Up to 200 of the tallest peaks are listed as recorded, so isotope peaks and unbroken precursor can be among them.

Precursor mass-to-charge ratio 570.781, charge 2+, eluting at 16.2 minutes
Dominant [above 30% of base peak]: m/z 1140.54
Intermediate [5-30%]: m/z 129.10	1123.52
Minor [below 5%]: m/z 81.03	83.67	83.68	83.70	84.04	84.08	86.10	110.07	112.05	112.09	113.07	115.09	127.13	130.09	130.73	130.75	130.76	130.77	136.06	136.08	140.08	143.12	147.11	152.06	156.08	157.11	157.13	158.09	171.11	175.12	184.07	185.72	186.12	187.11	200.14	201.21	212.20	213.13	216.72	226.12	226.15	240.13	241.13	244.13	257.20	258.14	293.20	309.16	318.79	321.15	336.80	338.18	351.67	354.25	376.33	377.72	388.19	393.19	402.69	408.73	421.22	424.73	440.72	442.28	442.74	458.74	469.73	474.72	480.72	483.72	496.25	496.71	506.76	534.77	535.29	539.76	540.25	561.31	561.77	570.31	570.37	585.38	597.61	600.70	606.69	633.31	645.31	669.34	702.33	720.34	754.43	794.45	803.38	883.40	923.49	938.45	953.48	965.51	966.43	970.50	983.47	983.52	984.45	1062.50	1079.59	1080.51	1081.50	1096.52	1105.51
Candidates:
1. RTYSHGTYR	90%
PTMs: none
Formula: C49H73N17O15
Monoisotopic mass: 1139.5472 Da
Cleavages seen: 8 of 8
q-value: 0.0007
Protein's organism: Homo sapiens
Annotation: 110.07 [imm H]; 112.09 [imm R-NH3]; 136.08 [imm Y]; 157.11 [y_1-H2O]; 158.09 [y_1-NH3]; 175.12 [y_1]; 241.13 [b_2-NH3]; 321.15 [y_2-NH3]; 338.18 [y_2]; 351.67 [b_6^2]; 393.19 [b_7-H2O^2]; 421.22 [b_3]; 474.72 [b_8-H2O^2]; 483.72 [b_8^2]; 496.25 [y_4]; 561.77 [prec-H2O^2]; 633.31 [y_5]; 645.31 [b_5]; 702.33 [b_6]; 720.34 [y_6]; 803.38 [b_7]; 883.40 [y_7]; 938.45 [a_8]; 966.43 [b_8]; 984.45 [y_8]

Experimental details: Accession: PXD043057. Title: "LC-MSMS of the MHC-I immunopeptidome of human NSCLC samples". Sample source (organism): Homo sapiens. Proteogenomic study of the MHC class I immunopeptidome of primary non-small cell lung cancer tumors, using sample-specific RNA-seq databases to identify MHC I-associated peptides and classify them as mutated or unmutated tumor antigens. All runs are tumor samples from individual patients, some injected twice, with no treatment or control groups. Sample details: material: lung tumor tissue; clinical group: non-small cell lung carcinoma; extract: MHC class I immunoprecipitation (W6/32), eluted peptides. No protease was added before measurement. Run on orbitrap.